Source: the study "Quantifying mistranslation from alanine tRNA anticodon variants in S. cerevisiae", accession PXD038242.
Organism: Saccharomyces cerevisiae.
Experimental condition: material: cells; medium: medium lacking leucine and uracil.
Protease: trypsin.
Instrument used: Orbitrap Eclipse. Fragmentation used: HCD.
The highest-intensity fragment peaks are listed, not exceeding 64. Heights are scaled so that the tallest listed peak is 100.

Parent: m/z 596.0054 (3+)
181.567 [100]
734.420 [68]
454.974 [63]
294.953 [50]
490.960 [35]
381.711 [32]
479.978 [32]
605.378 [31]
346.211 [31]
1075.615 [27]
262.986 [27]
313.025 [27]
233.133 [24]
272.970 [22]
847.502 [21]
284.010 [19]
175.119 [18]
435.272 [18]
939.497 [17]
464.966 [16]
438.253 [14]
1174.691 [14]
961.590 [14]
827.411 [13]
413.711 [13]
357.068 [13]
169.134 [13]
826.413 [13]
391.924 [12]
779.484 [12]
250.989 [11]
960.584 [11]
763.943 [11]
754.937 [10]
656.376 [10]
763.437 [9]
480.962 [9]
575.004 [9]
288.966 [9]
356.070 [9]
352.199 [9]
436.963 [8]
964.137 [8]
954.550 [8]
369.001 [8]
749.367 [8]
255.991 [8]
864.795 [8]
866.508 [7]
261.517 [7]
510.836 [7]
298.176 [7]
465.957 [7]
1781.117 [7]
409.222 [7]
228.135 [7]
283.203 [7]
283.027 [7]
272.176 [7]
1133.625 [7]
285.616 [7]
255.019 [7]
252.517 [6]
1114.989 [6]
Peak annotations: 175.119 [y1] | 233.133 [a2] | 352.199 [internal-LTH] | 413.711 [b7²⁺] | 435.272 [y3] | 605.378 [y4] | 656.376 [y10²⁺] | 734.420 [y5] | 763.437 [y12²⁺] | 763.943 [y12²⁺ isotope] | 826.413 [b7] | 827.411 [b7 isotope] | 847.502 [y6] | 939.497 [b8] | 960.584 [y7] | 1075.615 [y8] | 1174.691 [y9]
Best match: M[Oxidation]ILTHVDLIEK[Acetyl]FLR [0.99]
Modifications: oxidation on M1 and acetylation on K11 | Theoretical neutral mass: 1784.9859 Da | Matched intensity: 30% | Cleavages seen: 10 of 13 | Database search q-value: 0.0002 | Source protein: DNA-directed RNA polymerases I, II, and III subunit RPABC5 (RPB10, P22139) | Position in protein: 49-62 | Measured neutral mass: 1784.994 Da | Residues whose order the peaks leave open: M1-I2, L3-T4, F12-L13